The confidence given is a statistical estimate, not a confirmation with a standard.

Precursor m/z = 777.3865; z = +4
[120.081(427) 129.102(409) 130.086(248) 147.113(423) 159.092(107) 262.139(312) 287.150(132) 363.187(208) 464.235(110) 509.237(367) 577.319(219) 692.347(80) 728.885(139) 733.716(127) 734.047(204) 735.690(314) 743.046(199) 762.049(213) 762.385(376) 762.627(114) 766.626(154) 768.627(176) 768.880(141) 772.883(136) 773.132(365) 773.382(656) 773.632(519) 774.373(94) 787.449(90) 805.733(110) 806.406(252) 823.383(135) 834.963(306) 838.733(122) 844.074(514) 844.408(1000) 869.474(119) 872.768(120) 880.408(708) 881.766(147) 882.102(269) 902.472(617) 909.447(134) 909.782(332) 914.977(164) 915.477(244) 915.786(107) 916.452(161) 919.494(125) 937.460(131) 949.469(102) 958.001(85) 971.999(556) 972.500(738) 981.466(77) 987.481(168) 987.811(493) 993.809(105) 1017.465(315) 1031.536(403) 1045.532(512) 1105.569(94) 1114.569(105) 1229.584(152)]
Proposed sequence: FRLIAE(cam)DVQGRNVLC(cam)NFHGMDLTTDK (confidence 25%) or (cam)-FRLIAEDVQGRNVLC(cam)NFHGMDLTTDK (confidence 25%)
Localization is not certain.
Observed mass: 3105.517 Da
Peak assignments (first sequence): 120.081 -> immonium F | 129.102 -> y1-H2O | 130.086 -> y1-NH3 | 147.113 -> y1 | 262.139 -> y2 | 287.150 -> b2-NH3 | 363.187 -> y3 | 464.235 -> y4 | 509.237 -> y9 2+ | 577.319 -> y5 | 692.347 -> y6 | 728.885 -> b12 2+ | 735.690 -> y19 3+ | 743.046 -> b18 3+ | 762.049 -> b19 3+ | 762.385 -> b19 3+ 13C | 772.883 -> p-H2O 4+ | 773.132 -> p-NH3 4+ | 773.382 -> p-NH3 4+ 13C | 773.632 -> p-NH3 4+ 13C2 | 787.449 -> b6 | 805.733 -> b20 3+ | 823.383 -> y7 | 834.963 -> b14 2+ | 844.074 -> b21 3+ | 844.408 -> b21 3+ 13C | 880.408 -> y8 | 881.766 -> b22 3+ | 882.102 -> b22 3+ 13C | 902.472 -> b7 | 914.977 -> b15 2+ | 915.477 -> b15 2+ 13C | 971.999 -> b16 2+ | 972.500 -> b16 2+ 13C | 987.481 -> b25 3+ | 987.811 -> b25 3+ 13C | 1017.465 -> y9 | 1045.532 -> b17 2+

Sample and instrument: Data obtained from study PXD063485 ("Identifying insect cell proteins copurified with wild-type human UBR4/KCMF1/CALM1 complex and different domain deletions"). Organism: Trichoplusia ni. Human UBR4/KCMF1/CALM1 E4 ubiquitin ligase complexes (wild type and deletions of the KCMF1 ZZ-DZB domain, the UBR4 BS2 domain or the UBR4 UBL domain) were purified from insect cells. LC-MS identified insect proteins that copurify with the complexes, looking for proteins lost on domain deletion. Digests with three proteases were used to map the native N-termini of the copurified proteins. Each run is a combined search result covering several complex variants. Recorded for this sample: strain: High Five cells; material: purified recombinant human UBR4/KCMF1/CALM1 complex with copurified insect proteins; extract: HisTrap affinity and size-exclusion purification. Proteolysis: trypsin. Measured on Orbitrap Exploris 480 (HCD).